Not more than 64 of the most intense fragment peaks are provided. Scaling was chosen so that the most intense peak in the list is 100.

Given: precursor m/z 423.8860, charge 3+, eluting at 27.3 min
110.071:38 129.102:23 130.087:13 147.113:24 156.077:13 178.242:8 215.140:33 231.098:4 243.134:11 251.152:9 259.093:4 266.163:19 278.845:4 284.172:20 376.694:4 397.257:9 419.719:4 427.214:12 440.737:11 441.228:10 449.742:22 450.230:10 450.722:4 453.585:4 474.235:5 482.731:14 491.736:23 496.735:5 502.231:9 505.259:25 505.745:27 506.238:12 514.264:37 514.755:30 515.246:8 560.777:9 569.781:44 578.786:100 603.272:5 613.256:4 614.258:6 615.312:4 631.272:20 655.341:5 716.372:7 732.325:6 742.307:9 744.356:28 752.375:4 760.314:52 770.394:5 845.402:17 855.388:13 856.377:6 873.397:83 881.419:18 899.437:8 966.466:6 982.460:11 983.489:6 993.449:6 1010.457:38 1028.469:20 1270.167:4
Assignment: IEESREELHK
Posterior probability: 99%
Modifications: none
Molecular formula: C53H88N16O20
Calculated mass: 1268.6361 Da
Bonds covered: 8 of 9
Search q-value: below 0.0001
Protein: ADP-ribosylation factor (arf-5, G5EFK4)
Position in protein: 100-109
Protein's organism: Caenorhabditis elegans
Order not fixed by the main ion series: S4-R5
Annotated peaks: 110.071 imm H, 129.102 y1-18, 130.087 y1-17, 147.113 y1, 215.140 a2, 231.098 int EE-28, 243.134 b2, 251.152 int LH, 259.093 int EE, 266.163 y2-18, 284.172 y2, 397.257 y3, 440.737 y7-18^2, 441.228 y7-17^2, 449.742 y7^2, 502.231 int EESR, 505.259 y8-18^2, 514.264 y8^2, 569.781 y9-18^2, 578.786 y9^2, 615.312 b5, 655.341 y5, 744.356 b6, 845.402 a7, 855.388 b7-18, 856.377 b7-17, 873.397 b7

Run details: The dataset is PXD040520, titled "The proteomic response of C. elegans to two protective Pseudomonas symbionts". Sample: Caenorhabditis elegans. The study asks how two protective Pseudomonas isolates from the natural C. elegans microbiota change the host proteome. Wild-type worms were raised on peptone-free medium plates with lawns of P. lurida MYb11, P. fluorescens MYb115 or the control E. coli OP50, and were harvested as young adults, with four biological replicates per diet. Recorded for this sample: material: whole body; genotype: wild type; treatment: Pseudomonas lurida MYb11; time: 12 h post L4 (young adult); medium: peptone-free medium plates. The peptides come from proteins digested with trypsin. Run on Orbitrap Fusion Lumos, fragmented with HCD.